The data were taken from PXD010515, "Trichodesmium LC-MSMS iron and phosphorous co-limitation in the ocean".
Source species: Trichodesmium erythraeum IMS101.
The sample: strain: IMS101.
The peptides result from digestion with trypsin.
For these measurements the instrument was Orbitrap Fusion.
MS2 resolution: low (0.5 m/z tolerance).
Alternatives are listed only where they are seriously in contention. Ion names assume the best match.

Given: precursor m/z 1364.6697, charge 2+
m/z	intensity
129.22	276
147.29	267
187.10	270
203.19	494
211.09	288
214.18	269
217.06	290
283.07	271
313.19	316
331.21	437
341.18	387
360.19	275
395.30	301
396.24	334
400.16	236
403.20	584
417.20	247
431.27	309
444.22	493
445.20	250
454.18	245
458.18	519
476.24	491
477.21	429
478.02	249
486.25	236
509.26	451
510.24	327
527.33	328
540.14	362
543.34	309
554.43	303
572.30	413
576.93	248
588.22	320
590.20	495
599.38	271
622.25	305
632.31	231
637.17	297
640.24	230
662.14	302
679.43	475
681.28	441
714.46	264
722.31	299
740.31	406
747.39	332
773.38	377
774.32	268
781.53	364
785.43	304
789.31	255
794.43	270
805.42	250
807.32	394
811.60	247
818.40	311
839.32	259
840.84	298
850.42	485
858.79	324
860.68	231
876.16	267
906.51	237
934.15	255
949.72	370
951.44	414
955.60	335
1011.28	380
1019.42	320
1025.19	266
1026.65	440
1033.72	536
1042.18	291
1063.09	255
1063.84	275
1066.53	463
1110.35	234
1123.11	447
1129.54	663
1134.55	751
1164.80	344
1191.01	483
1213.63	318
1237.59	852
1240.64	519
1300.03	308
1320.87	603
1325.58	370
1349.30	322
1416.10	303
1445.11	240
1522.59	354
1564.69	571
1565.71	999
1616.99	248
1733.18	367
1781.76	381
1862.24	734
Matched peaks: 403.20 y3; 679.43 y5; 807.32 y6; 906.51 y7; 1237.59 y10; 1564.69 y13; 341.18 b4; 789.31 y6-H2O; 454.18 b5-H2O
Potential peptides: {"IGGIMVYDVSEPTEPSFVQYINNR": "90%"}
Elemental formula: C122H186N30O39S | Calculated mass: 2727.3214 Da | Precursor error: +1.3 ppm | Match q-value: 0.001